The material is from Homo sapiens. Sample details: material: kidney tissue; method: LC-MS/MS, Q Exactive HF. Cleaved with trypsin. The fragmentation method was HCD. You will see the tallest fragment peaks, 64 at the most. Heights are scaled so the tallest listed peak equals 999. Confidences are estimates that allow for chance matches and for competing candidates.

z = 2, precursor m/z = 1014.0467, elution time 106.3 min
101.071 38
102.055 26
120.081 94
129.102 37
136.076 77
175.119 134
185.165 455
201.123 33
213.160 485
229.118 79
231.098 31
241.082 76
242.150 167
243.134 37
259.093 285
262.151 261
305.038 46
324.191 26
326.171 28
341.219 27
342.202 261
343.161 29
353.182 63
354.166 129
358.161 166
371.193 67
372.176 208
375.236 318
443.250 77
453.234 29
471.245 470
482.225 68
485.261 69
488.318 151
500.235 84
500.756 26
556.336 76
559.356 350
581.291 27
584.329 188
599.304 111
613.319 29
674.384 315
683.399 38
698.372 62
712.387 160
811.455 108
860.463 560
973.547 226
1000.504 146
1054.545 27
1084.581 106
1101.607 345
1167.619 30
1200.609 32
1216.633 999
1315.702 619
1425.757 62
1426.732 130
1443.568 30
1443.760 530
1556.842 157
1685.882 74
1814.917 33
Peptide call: LVEELQVDQLWDALLSR - 99%
Modified residues: none
Formula: C91H147N23O29
Calculated monoisotopic mass: 2026.0735 Da
Share of listed intensity explained: 91%
Bonds covered: 15 of 16
Species: Homo sapiens
Precursor neutral mass: 2026.079 Da
Residues the ladder does not order: L1-V2
Assigned peaks: 1216.633 is y10 | 1315.702 is y11 | 860.463 is y7 | 1443.760 is y12 | 213.160 is b2 | 471.245 is b4 | 185.165 is a2 | 559.356 is y5 | 1101.607 is y9 | 375.236 is y3 | 674.384 is y6 | 259.093 is EE internal | 342.202 is b3 | 262.151 is y2 | 973.547 is y8 | 372.176 is EEL internal | 584.329 is b5 | 242.150 is LQ internal | 358.161 is VEE internal | 712.387 is b6 | 1556.842 is y13 | 488.318 is y4 | 175.119 is y1 | 1426.732 is y12-NH3 | 354.166 is EEL-H2O internal | 811.455 is b7 | 1084.581 is y9-NH3 | 500.235 is EELQ internal | 229.118 is VE internal | 443.250 is a4 | 556.336 is a5 | 241.082 is EE-H2O internal | 1685.882 is y14 | 371.193 is ELQ internal | 353.182 is ELQ-H2O internal | 1425.757 is y12-H2O | 101.071 is Imm-Q | 243.134 is EL internal | 201.123 is LS internal | 1814.917 is y15 | 231.098 is EE-CO internal | 1167.619 is b10 | 343.161 is QVD internal | 453.234 is b4-H2O | 1054.545 is b9 | 341.219 is LQV internal | 324.191 is b3-H2O | 102.055 is Imm-E